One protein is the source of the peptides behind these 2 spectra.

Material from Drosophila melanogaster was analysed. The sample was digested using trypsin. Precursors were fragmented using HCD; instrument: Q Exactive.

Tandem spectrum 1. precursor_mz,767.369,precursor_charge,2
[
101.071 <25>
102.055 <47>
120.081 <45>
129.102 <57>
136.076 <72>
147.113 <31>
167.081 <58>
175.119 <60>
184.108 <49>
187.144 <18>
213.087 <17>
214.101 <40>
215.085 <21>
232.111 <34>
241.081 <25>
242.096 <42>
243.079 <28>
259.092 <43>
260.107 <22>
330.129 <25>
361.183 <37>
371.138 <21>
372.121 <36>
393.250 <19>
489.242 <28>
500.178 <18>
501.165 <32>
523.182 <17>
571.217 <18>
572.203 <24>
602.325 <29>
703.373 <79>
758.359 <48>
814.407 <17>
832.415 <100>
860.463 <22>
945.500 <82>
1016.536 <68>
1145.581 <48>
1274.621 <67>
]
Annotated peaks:
101.071 a1
102.055 Imm-E
175.119 y1
232.111 a2
241.081 int. EE-H2O
242.096 b2-H2O
243.079 b2-NH3
259.092 int. EE
260.107 b2
330.129 int. EEA
361.183 y3
371.138 b3-H2O
372.121 b3-NH3
489.242 y4
500.178 b4-H2O
501.165 b4-NH3
571.217 b5-H2O
572.203 b5-NH3
602.325 y5
703.373 y6
758.359 prec-H2O^2+
814.407 y7-H2O
832.415 y7
945.500 y8
1016.536 y9
1145.581 y10
1274.621 y11
Assignment: QMEEALETLQGER
Certainty: 90%

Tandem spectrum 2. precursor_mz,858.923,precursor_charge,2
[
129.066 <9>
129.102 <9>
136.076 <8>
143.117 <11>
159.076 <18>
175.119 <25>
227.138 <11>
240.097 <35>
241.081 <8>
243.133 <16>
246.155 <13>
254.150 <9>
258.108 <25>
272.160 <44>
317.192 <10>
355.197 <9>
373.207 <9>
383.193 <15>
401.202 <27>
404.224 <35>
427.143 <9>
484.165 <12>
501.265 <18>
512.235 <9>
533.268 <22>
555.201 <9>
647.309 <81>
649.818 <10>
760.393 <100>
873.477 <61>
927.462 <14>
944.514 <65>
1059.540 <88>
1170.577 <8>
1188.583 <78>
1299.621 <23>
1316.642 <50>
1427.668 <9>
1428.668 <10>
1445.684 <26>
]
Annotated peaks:
159.076 b2
175.119 y1
240.097 int. EQ-H2O
243.133 int. IE
246.155 y2
254.150 b3-H2O
258.108 int. EQ
272.160 b3
317.192 y3
373.207 a4
383.193 b4-H2O
401.202 b4
404.224 y4
512.235 b5-NH3
533.268 y5
647.309 y6
649.818 y12-H2O^2+
760.393 y7
873.477 y8
944.514 y9
1059.540 y10
1170.577 y11-H2O
1188.583 y11
1299.621 y12-NH3
1316.642 y12
1427.668 y13-H2O
1428.668 y13-NH3
1445.684 y13
Assignment: TGIEQEDALLNESAAR
Certainty: 99%

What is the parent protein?
Protein bicaudal D (BicD, P16568).

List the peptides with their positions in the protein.
TGIEQEDALLNESAAR (91-106), QMEEALETLQGER (235-247).

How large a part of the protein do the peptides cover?
4%, that is 29 of 782 residues.